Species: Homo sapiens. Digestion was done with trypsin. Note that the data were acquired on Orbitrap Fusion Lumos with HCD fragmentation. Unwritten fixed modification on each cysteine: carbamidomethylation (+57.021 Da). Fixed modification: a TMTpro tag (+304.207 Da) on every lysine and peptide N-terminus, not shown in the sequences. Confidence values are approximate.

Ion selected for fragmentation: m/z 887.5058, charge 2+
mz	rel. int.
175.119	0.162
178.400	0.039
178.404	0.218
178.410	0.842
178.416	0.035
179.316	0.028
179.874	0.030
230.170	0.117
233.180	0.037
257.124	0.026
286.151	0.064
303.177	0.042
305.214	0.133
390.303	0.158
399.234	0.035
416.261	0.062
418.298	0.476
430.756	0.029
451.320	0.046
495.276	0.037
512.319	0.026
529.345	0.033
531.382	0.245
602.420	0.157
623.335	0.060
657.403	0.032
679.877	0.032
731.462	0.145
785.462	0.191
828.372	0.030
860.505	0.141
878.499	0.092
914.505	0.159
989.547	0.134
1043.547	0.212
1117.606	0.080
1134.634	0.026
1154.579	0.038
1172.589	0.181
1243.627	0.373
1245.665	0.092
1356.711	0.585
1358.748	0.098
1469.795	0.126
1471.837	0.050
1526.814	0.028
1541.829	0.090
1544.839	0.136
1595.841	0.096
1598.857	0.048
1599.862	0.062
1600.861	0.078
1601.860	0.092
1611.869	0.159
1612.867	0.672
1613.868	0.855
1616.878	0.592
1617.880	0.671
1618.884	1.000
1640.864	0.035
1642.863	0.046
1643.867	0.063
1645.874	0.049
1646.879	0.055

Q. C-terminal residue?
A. Arginine, symbol R.

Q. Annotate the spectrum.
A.
m/z 175.119: y1 +R
m/z 303.177: y2 +Q
m/z 416.261: y3 +L
m/z 529.345: y4 +L
m/z 657.403: y5 +Q
m/z 785.462: y6 +Q
m/z 914.505: y7 +E
m/z 1043.547: y8 +E
m/z 1172.589: y9 +E
m/z 1243.627: y10 +A
m/z 1356.711: y11 +L
m/z 418.298: b1 +L
m/z 531.382: b2 +L
m/z 602.420: b3 +A
m/z 731.462: b4 +E
m/z 860.505: b5 +E
m/z 989.547: b6 +E
m/z 1117.606: b7 +Q
m/z 1245.665: b8 +Q
m/z 1358.748: b9 +L
m/z 1471.837: b10 +L
m/z 286.151: y2-NH3
m/z 399.234: y3-NH3
m/z 512.319: y4-NH3
m/z 1154.579: y9-H2O
m/z 390.303: a1
m/z 878.499: prec-H2O++
m/z 305.214: whole tag

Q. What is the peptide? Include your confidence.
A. LLAEEEQQLLQR
Confidence: very strong

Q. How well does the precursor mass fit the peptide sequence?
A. The theoretical value, m/z 887.5051, yields a relative error of +0.8 ppm.